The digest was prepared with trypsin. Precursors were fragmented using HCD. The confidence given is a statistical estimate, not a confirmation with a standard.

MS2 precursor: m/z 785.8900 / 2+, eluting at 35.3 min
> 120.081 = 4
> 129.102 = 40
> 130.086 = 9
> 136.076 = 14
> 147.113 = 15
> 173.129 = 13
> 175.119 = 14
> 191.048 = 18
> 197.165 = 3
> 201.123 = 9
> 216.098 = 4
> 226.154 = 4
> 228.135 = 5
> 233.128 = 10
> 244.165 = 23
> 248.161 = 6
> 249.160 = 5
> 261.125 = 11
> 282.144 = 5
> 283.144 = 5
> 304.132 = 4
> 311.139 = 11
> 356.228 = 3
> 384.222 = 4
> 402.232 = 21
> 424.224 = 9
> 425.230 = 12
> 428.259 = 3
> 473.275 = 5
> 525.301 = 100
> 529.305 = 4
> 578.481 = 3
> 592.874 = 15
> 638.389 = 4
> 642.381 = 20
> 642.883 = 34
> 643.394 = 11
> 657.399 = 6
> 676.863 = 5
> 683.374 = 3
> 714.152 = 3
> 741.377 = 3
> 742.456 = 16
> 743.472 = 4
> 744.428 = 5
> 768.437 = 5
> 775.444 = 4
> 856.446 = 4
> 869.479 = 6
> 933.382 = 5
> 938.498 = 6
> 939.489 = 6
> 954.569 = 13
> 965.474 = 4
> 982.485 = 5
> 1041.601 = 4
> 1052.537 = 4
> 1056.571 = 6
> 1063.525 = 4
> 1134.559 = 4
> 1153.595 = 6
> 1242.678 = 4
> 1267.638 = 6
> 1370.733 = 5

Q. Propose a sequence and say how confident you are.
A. (carb)-M(ox)LNTNYHLPPSPK, 90%

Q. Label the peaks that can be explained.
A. 525.301 y5, 129.102 y1-H2O, 244.165 y2, 191.048 b1, 147.113 y1, 136.076 imm Y, 130.086 y1-NH3, 1267.638 y11, 1153.595 y10, 938.498 y8, 933.382 b7, 282.144 internal PPS, 226.154 y2-H2O, 775.444 y7, 638.389 y6, 304.132 b2

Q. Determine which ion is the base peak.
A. The signal at m/z 525.301 is annotated y5: the last 5 residues (PPSPK), charge 1+.

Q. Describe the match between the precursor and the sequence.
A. The error is +2.9 ppm, given a calculated m/z of 785.8878.